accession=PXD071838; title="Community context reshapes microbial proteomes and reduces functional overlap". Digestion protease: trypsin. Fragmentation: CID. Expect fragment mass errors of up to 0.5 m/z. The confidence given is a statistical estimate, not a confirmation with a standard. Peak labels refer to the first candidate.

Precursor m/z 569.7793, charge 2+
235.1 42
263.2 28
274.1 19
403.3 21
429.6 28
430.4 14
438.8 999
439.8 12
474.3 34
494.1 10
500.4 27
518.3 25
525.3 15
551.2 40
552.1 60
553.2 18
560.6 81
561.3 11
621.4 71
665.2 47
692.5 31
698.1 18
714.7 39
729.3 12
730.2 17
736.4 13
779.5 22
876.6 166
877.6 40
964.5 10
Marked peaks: 403.3 is y(3) | 474.3 is y(4) | 621.4 is y(5) | 692.5 is y(6) | 779.5 is y(7) | 876.6 is y(8) | 438.8 is y(8)²⁺ | 263.2 is b(2) | 518.3 is b(5) | 736.4 is b(7) | 964.5 is b(9) | 500.4 is b(5)-H2O | 235.1 is a(2) | 560.6 is precursor-H2O²⁺ | 877.6 is y(8) isotope
Top hit: DFPSAFAEVR, 99%
Bonds covered: 7 of 9
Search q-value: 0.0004
Source protein: Glycosyl hydrolase family 67 N-terminus (SAMN02745229_03857, A0A1M6F6W8)
Taxon: Butyrivibrio fibrisolvens